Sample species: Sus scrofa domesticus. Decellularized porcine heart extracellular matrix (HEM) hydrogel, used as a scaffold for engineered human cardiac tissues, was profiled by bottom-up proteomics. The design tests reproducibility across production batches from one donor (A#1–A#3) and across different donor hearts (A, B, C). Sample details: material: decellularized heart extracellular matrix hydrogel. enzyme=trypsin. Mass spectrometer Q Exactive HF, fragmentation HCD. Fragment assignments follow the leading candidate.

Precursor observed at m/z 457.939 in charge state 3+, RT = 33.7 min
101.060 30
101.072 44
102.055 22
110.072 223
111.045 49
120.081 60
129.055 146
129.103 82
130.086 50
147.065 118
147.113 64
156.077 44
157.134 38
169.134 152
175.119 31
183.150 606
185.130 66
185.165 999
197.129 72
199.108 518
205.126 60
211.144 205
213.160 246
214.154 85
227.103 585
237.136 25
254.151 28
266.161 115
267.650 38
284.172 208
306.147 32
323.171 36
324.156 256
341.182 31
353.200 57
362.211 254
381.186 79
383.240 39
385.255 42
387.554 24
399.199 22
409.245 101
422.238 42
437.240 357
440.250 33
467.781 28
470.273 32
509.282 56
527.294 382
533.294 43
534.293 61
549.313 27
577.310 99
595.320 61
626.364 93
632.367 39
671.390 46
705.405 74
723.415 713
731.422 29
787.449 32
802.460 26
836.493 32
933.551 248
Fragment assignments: 147.113 (y1); 284.172 (y2); 383.240 (y3); 470.273 (y4); 527.294 (y5); 626.364 (y6); 723.415 (y7); 362.211 (y7^2); 836.493 (y8); 933.551 (y9); 213.160 (b2); 129.103 (y1-H2O); 130.086 (y1-NH3); 266.161 (y2-H2O); 509.282 (y5-H2O); 705.405 (y7-H2O); 185.165 (a2); 169.134 (internal PV-CO); 183.150 (internal IP-CO); 197.129 (internal PV); 199.108 (internal PE-CO); 211.144 (internal IP); 227.103 (internal PE); 237.136 (internal VH); 254.151 (internal PVG); 306.147 (internal PEP-H2O); 324.156 (internal PEP); 341.182 (internal PVGS); 381.186 (internal GSVH); 437.240 (internal IPEP); 440.250 (internal PVGSV); 534.293 (internal PEPIP); 577.310 (internal PVGSVH); 102.055 (immonium E); 110.072 (immonium H)
Sequence: VIPEPIPVGSVHK
Confidence in the match: 99%
Could also be: none
PTMs: none
Calculated mass: 1370.7922 Da
Explained intensity: 83%
Cleavages seen: 10 of 12
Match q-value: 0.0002
Precursor neutral mass: 1370.795 Da
Residues the ladder does not order: V1-I2, P3-E4